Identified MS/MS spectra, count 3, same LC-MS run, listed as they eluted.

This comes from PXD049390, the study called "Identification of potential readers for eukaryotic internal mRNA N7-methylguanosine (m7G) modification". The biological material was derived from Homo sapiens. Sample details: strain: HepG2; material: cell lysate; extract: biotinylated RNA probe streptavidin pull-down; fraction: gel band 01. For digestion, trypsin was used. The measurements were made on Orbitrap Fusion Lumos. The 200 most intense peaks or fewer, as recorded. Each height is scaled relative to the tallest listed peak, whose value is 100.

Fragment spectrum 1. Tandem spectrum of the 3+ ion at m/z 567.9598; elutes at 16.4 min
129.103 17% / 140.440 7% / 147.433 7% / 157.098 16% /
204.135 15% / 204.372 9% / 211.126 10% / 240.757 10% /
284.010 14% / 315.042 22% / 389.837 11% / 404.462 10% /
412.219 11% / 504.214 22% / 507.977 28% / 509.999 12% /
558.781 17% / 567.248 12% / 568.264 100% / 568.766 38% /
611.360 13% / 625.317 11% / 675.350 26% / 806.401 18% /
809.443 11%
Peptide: SPQVKPASTMGM[Oxidation]GPLGK, probability 0.90
Labelled peaks: 204.135: y2, 675.350: y7, 806.401: y8, 412.219: b4, 129.103: y1-18, 157.098: a2

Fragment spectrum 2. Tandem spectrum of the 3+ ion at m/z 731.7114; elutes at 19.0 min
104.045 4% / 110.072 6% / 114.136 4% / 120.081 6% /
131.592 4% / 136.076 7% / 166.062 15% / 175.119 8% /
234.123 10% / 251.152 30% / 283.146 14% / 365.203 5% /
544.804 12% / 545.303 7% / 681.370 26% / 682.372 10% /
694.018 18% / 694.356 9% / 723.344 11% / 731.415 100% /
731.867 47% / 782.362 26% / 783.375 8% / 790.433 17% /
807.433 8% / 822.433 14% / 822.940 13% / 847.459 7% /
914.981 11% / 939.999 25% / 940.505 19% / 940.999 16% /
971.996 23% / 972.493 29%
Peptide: IHNANPELTDGQIQAM[Oxidation]LRR, probability 0.90
Labelled peaks: 175.119: y1, 790.433: y6, 544.804: y9^2, 822.433: y14^2, 914.981: y16^2, 971.996: y17^2, 694.018: y18^3, 251.152: b2, 939.999: y17-64^2, 110.072: immonium H, 545.303: y9^2 iso1, 694.356: y18^3 iso1, 822.940: y14^2 iso1, 940.505: y17-64^2 iso1, 940.999: y17-64^2 iso2, 972.493: y17^2 iso1

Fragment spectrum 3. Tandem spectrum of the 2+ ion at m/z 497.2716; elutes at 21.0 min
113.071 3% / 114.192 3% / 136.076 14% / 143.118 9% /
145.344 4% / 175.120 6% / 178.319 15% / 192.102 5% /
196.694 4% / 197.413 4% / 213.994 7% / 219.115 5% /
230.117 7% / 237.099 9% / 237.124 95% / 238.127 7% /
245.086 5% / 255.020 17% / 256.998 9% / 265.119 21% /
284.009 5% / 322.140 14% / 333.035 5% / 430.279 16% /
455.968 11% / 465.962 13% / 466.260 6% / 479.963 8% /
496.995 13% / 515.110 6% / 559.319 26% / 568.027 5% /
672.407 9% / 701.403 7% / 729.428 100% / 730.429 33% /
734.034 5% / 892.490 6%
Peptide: TYPSKIER, probability 0.85 or something unlisted, probability 0.15
Labelled peaks: 175.120: y1, 729.428: y6, 892.490: y7, 265.119: b2, 237.124: a2, 136.076: immonium Y, 238.127: a2 iso1, 730.429: y6 iso1